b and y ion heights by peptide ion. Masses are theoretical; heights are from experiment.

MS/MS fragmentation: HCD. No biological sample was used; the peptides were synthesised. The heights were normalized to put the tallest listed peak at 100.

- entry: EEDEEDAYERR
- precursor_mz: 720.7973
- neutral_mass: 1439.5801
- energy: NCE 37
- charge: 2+
          mz    Rel. Int.   assignment
--------------------------------------
     175.119           48         y(1)
     259.092           12         b(2)
     331.220           27         y(2)
     347.685          100       y(5)++
     374.119           14         b(3)
     405.199           25       y(6)++
     460.263            4         y(3)
     469.720           21       y(7)++
     503.162            4         b(4)
     534.241           74       y(8)++
     591.755           26       y(9)++
     623.326            4         y(4)
     656.276           19      y(10)++
     694.363           20         y(5)
     747.232            2         b(6)
     809.390            5         y(6)
     938.433            2         y(7)
    1067.475            1         y(8)
    1182.502            1         y(9)
    1266.476            8        b(10)

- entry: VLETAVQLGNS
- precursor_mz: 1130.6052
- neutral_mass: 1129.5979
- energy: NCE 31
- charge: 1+
          mz    Rel. Int.   assignment
--------------------------------------
     213.160           19         b(2)
     277.114            6         y(3)
     342.202           19         b(3)
     390.198           16         y(4)
     443.250           10         b(4)
     514.287          100         b(5)
     518.257           25         y(5)
     613.356           45         b(6)
     617.325            8         y(6)
     741.414           31         b(7)
     854.498           22         b(8)
     911.520            5         b(9)

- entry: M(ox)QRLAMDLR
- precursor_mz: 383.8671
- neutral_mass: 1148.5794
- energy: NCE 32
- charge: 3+
          mz    Rel. Int.   assignment
--------------------------------------
     175.119           19         y(1)
     216.605            5       b(3)++
     288.203          100         y(2)
     403.230           21         y(3)
     432.202            7         b(3)
     437.750            3       y(7)++
     501.779            3       y(8)++
     534.270           14         y(4)
     545.286            3         b(4)
     605.308            9         y(5)
     616.324            4         b(5)
     718.392            3         y(6)

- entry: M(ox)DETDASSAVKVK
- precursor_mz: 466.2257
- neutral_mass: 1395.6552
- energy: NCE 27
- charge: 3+
          mz    Rel. Int.   assignment
--------------------------------------
     147.113           21         y(1)
     237.176            6       y(4)++
     246.181           16         y(2)
     263.070           32         b(2)
     272.694           22       y(5)++
     316.211           52       y(6)++
     359.727           44       y(7)++
     374.276           32         y(3)
     392.112           24         b(3)
     395.245           32       y(8)++
     452.759           30       y(9)++
     473.345           77         y(4)
     493.160           11         b(4)
     503.282           51      y(10)++
     544.382           74         y(5)
     567.804           30      y(11)++
     608.187           51         b(5)
     625.317           39      y(12)++
     631.414          100         y(6)
     679.224           24         b(6)
     718.446           47         y(7)
     766.256            4         b(7)
     789.483           12         y(8)
     853.288            1         b(8)
     904.510            9         y(9)
     924.325            2         b(9)
    1005.557            4        y(10)

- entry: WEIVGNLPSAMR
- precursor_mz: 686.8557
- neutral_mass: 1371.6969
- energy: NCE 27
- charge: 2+
          mz    Rel. Int.   assignment
--------------------------------------
     175.119            3         y(1)
     306.159            2         y(2)
     316.129           96         b(2)
     429.213           41         b(3)
     464.229            2         y(4)
     472.753            1       y(9)++
     528.282            6         b(4)
     529.295            5      y(10)++
     561.281           53         y(5)
     585.303            1         b(5)
     674.365           14         y(6)
     699.346            2         b(6)
     788.408           16         y(7)
     812.430            5         b(7)
     845.430          100         y(8)
     944.498           74         y(9)
    1057.582           57        y(10)
    1186.625           10        y(11)

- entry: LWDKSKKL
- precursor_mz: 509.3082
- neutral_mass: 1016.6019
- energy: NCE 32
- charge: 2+
          mz    Rel. Int.   assignment
--------------------------------------
     132.102            8         y(1)
     260.197           23         y(2)
     300.171           31         b(2)
     359.727            2       y(6)++
     388.292            8         y(3)
     415.198           12         b(3)
     443.761           36       b(7)++
     452.766           78       y(7)++
     475.324           18         y(4)
     543.293            5         b(4)
     603.419           26         y(5)
     630.325            8         b(5)
     718.446          100         y(6)
     758.420            9         b(6)
     886.515            6         b(7)
     904.525           50         y(7)

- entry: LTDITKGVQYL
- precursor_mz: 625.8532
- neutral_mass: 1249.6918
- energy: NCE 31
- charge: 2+
          mz    Rel. Int.   assignment
--------------------------------------
     132.102           59         y(1)
     215.139           73         b(2)
     295.165          100         y(2)
     330.166           82         b(3)
     443.250           11         b(4)
     478.774           11       b(9)++
     544.298           16         b(5)
     707.409           19         y(6)
     729.414           26         b(7)
     808.456           76         y(7)
     828.483           44         b(8)
     921.540           31         y(8)
     956.541           63         b(9)
    1036.567           82         y(9)
    1137.615           32        y(10)

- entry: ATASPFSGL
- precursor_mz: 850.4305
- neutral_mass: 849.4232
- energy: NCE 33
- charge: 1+
          mz    Rel. Int.   assignment
--------------------------------------
     173.092            7         b(2)
     189.123            5         y(2)
     276.155           13         y(3)
     331.161           13         b(4)
     423.224           11         y(4)
     428.214            8         b(5)
     520.277          100         y(5)
     575.282            4         b(6)
     607.309           15         y(6)

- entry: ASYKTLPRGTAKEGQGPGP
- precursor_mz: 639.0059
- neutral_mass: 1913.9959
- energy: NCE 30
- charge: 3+
          mz    Rel. Int.   assignment
--------------------------------------
     116.071           56         y(1)
     159.076            6         b(2)
     173.092           12         y(2)
     270.145           44         y(3)
     327.166           19         y(4)
     551.282            6         b(5)
     626.326           19      y(13)++
     682.868           19      y(14)++
     733.392          100      y(15)++
     794.926           12      b(15)++
     797.439           62      y(16)++
     823.436           25      b(16)++
     878.971           25      y(17)++
     900.474           12      b(18)++

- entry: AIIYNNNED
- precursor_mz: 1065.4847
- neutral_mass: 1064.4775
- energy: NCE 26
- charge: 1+
          mz    Rel. Int.   assignment
--------------------------------------
     185.128           41         b(2)
     263.087            6         y(2)
     298.213          100         b(3)
     377.130           16         y(3)
     461.276           26         b(4)
     491.173           36         y(4)
     575.319           26         b(5)
     605.216           57         y(5)
     689.362           40         b(6)
     768.279           83         y(6)
     803.405           21         b(7)
     881.364           41         y(7)
     932.447           34         b(8)